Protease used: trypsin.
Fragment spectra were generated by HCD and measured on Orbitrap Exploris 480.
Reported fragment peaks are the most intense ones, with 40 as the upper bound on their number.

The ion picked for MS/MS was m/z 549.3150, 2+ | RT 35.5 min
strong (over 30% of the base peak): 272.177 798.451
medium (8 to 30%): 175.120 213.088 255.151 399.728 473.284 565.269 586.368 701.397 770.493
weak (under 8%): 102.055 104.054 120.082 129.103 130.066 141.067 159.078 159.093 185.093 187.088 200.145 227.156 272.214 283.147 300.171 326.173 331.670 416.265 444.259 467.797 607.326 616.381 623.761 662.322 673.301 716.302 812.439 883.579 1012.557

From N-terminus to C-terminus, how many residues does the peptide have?
Number of residues: 10.

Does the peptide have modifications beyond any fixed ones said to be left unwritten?
No.

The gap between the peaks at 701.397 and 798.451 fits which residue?
They sit 97.054 apart, and that matches proline (P) (residue mass 97.053).

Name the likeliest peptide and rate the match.
WIPDLGGLAR, high

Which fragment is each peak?
159.093 immonium W, 175.120 y1, 185.093 int PD-CO, 213.088 int PD, 272.177 a2, 300.171 b2, 326.173 int IPD, 399.728 y8 2+, 416.265 y4, 473.284 y5, 586.368 y6, 607.326 b5-H2O, 701.397 y7, 798.451 y8

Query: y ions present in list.
y1, y4, y5, y6, y7 and y8.